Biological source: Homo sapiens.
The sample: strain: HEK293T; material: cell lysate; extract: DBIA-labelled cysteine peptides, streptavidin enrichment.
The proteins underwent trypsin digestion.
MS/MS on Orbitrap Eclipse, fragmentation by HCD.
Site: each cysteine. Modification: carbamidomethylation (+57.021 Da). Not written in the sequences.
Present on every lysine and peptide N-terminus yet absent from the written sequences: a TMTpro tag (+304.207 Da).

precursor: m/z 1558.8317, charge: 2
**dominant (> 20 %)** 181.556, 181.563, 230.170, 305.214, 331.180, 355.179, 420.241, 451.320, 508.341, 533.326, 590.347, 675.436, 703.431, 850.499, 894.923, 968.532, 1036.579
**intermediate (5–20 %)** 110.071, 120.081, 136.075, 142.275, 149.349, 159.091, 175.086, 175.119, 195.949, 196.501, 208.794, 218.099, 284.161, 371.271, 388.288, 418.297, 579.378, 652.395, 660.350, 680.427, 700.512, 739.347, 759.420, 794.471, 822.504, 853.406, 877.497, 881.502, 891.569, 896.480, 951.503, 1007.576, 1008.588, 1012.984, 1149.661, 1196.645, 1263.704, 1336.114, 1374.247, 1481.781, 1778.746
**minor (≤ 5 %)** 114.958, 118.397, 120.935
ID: DLGIFWLNAAETWVDISSNTAGK [99%]
PTMs: only the fixed ones
Precursor error: +0.4 ppm
Intensity explained: 60%
Bond coverage: 17 of 22
Protein's organism: Homo sapiens
Observed mass: 3115.649 Da
Stretches of unproven order: A9-T12, W13-V14, D15-I16
Peak identities: 120.08 imm. F, 159.09 imm. W, 305.21 whole tag, 420.24 b1, 451.32 y1, 508.34 y2, 533.33 b2, 579.38 y3, 590.35 b3, 675.44 a4, 680.43 y4, 703.43 b4, 794.47 y5, 822.50 a5, 850.50 b5, 881.50 y6, 951.50 y7-NH3, 968.53 y7, 1008.59 a6, 1036.58 b6, 1149.66 b7, 1196.65 y9, 1263.70 b8, 1481.78 y11